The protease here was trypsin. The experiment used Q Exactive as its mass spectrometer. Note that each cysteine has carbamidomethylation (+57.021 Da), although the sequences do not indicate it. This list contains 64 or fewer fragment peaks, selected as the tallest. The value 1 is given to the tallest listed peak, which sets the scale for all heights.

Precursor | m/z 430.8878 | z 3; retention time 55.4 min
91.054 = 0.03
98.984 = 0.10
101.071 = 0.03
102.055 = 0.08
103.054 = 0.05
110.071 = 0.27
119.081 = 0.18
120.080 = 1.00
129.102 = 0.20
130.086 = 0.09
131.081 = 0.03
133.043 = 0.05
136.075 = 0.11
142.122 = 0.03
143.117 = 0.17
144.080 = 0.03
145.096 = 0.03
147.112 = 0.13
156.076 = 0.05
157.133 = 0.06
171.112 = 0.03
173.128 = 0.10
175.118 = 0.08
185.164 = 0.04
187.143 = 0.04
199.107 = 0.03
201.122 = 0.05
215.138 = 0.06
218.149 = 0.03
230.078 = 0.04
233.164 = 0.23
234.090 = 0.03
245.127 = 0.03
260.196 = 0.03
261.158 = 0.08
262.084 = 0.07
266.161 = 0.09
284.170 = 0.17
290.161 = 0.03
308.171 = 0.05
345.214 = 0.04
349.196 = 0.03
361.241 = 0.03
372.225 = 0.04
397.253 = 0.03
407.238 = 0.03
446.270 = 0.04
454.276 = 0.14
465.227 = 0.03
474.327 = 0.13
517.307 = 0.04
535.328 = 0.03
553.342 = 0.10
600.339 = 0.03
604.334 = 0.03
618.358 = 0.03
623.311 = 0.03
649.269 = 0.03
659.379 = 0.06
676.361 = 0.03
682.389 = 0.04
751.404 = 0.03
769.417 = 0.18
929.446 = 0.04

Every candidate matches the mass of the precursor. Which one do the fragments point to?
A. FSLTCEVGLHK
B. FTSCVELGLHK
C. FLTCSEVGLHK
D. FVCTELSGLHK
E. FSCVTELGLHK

Option: C; peptide: FLTCSEVGLHK. Tally of matched b and y ions: 6 for A, 4 for B, 10 for C, 4 for D and 4 for E.

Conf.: 99%
Assigned peaks: 147.112 [y1]; 284.170 [y2]; 397.253 [y3]; 454.276 [y4]; 553.342 [y5]; 682.389 [y6]; 769.417 [y7]; 929.446 [y8]; 465.227 [y8++]; 261.158 [b2]; 129.102 [y1-H2O]; 130.086 [y1-NH3]; 266.161 [y2-H2O]; 751.404 [y7-H2O]; 233.164 [a2]; 143.117 [internal GL-CO]; 171.112 [internal GL]; 187.143 [internal LT-CO]; 215.138 [internal LT]; 234.090 [internal TC-CO]; 262.084 [internal TC]; 308.171 [internal GLH]; 407.238 [internal VGLH]; 102.055 [immonium E]; 110.071 [immonium H]; 120.080 [immonium F]; 133.043 [immonium C(cam)]